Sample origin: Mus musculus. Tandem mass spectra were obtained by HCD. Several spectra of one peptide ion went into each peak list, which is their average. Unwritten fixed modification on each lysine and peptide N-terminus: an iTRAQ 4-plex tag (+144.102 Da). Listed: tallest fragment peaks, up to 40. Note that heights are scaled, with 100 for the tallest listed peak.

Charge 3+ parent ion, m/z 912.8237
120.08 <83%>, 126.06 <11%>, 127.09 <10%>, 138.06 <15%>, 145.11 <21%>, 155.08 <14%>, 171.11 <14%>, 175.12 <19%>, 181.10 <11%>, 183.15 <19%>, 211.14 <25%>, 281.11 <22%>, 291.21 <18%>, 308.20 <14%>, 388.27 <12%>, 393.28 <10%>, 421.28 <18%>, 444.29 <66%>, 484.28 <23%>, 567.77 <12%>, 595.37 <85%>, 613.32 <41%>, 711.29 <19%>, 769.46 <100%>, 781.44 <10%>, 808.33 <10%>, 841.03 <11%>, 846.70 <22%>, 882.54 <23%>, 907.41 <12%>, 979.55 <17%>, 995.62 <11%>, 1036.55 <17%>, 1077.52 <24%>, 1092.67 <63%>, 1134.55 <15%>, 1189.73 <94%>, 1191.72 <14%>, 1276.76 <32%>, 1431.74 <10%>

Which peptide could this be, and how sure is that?
RNS(ph)EPVGLGPTQSPPLLPLDLGVR, probability 0.99

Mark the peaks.
| m/z | ion |
|---|---|
| 769.46 | y7+ |
| 1189.73 | y11+ |
| 595.37 | y11++ |
| 444.29 | y4+ |
| 1092.67 | y10+ |
| 613.32 | b4-H3PO4+ |
| 1276.76 | y12+ |
| 211.14 | int PL |
| 1077.52 | b8+ |
| 484.28 | b3-H3PO4+ |
| 882.54 | y8+ |
| 145.11 | whole tag |
| 183.15 | int PL-CO |
| 175.12 | y1+ |
| 711.29 | b4+ |
| 421.28 | int PPLL |
| 979.55 | b8-H3PO4+ |
| 1036.55 | b9-H3PO4+ |
| 1134.55 | b9+ |
| 308.20 | int PPL |
| 171.11 | int GL |
| 155.08 | int GP |
| 567.77 | b9++ |
| 907.41 | b6+ |
| 995.62 | y9+ |
| 127.09 | int GP-CO |

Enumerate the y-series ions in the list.
y1, y4, y7, y8, y9, y10, y11 and y12.

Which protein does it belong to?
FH2 domain-containing protein 1 (Fhdc1, Q3ULZ2), residues 643 to 666.

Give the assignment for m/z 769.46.
The ion at m/z 769.46 is y7+, corresponding to the last 7 residues (PLDLGVR), charge 1+.